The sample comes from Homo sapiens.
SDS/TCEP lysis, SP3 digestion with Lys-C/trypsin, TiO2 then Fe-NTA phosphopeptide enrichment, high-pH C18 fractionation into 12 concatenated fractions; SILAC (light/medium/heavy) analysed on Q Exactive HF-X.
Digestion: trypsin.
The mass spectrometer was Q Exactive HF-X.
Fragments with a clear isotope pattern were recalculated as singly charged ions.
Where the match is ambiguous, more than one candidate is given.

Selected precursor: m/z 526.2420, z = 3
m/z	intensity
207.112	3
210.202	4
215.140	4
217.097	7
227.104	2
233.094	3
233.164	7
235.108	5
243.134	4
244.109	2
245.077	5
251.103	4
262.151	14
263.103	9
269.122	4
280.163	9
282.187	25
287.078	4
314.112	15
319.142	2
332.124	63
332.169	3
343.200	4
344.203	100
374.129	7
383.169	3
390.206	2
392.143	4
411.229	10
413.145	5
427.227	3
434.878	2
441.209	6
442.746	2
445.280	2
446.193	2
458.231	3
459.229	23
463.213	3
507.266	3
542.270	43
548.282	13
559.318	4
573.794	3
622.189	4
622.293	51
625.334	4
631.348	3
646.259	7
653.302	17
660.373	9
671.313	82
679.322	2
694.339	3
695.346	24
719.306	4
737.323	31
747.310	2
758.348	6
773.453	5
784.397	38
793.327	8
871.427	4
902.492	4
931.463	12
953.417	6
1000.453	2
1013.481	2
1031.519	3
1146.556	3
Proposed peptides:
- M(+15.99)K(+4.03)S(+79.97)QAFIEMETR(+6.02)	0.99
Modifications: oxidation on M1, a SILAC label on K2, phosphorylation on S3 and a heavy SILAC label on R12
Chemical formula: C56[13C]6H100[2H]4N17O24PS2
Theoretical neutral mass: 1575.7072 Da
Mass error: -1.9 ppm
Explained intensity: 39%
Protein match: Matrin-3 (MATR3, P43243)
Stretches of unproven order: M1-K2, S3-A5, T11-R12
What each peak is: {"b2-H2O": 262.151, "b2": 280.163, "y2": 282.187, "y3": 411.229, "y4": 542.270, "b5-H3PO4": 548.282, "b5": 646.259, "y5-H2O": 653.302, "y5": 671.313, "b6-H3PO4": 695.346, "y6": 784.397, "b6": 793.327, "y7": 931.463}